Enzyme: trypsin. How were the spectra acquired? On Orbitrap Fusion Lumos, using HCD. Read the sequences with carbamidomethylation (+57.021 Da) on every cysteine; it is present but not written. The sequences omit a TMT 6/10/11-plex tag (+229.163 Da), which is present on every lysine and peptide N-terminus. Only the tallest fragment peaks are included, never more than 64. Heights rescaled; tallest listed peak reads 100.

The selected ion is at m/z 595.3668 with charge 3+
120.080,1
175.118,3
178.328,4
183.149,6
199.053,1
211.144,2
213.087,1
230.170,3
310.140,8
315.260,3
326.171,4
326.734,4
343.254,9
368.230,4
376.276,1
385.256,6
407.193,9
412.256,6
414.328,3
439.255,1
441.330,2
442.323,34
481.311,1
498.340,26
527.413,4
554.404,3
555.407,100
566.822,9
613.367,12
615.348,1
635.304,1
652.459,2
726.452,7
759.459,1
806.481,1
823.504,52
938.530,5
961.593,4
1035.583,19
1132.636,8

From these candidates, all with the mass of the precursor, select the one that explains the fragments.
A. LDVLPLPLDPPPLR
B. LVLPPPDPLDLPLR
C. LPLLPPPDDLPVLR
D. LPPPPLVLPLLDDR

B, LVLPPPDPLDLPLR. The matched b and y ions number 3 for A, 17 for B, 2 for C and 2 for D.

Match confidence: 99%
Fragment ions: y_1+ (175.12), internal LP-CO (183.15), internal LP (211.14), internal PD (213.09), intact tag (230.17), internal PPD (310.14), a_1+ (315.26), internal DPL (326.17), b_1+ (343.25), y_3-NH3+ (368.23), y_3+ (385.26), internal PPPD (407.19), y_7++ (412.26), a_2+ (414.33), internal PLDL (439.26), b_2+ (442.32), y_4-NH3+ (481.31), y_4+ (498.34), a_3+ (527.41), b_3+ (555.41), y_10++ (566.82), y_5+ (613.37), y_11++ (615.35), internal PPDPLD (635.30), b_4+ (652.46), y_6+ (726.45), y_7-NH3+ (806.48), y_7+ (823.50), y_8+ (938.53), b_7+ (961.59), y_9+ (1035.58), y_10+ (1132.64)